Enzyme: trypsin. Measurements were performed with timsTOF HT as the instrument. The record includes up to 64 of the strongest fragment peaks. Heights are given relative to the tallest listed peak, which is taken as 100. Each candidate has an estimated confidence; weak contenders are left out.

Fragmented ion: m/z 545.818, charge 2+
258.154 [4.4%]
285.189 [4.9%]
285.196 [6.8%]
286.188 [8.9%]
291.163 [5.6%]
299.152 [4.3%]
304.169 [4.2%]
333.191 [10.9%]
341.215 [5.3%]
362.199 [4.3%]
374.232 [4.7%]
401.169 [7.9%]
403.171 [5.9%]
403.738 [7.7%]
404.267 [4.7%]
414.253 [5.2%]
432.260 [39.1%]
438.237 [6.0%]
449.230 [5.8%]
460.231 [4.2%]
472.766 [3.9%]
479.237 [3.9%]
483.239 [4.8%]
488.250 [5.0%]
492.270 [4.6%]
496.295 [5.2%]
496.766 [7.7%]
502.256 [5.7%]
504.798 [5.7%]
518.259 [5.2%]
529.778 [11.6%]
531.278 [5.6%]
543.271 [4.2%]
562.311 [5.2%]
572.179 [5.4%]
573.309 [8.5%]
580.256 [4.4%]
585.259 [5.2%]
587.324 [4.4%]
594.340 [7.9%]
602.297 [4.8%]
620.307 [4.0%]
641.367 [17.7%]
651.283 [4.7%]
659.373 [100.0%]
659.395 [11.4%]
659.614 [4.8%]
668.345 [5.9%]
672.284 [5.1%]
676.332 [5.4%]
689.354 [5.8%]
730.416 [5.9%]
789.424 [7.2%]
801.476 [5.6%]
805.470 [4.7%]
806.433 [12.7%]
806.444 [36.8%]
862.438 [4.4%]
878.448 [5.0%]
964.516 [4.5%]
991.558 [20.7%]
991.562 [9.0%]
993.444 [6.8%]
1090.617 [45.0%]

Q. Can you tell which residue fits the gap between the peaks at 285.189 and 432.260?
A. Measured gap 147.071 versus residue mass 147.068: a match to phenylalanine (F).

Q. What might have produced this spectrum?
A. VGKFPLSASGK [0.99]

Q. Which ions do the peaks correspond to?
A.
* 285.189 = b3
* 291.163 = y3
* 333.191 = GKF internal
* 362.199 = y4
* 414.253 = b4-H2O
* 432.260 = b4
* 449.230 = y5
* 472.766 = b10^2+
* 562.311 = y6
* 641.367 = y7-H2O
* 659.373 = y7
* 789.424 = y8-NH3
* 806.444 = y8
* 991.558 = y10
* 1090.617 = precursor

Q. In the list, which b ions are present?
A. b3, b4 and b10.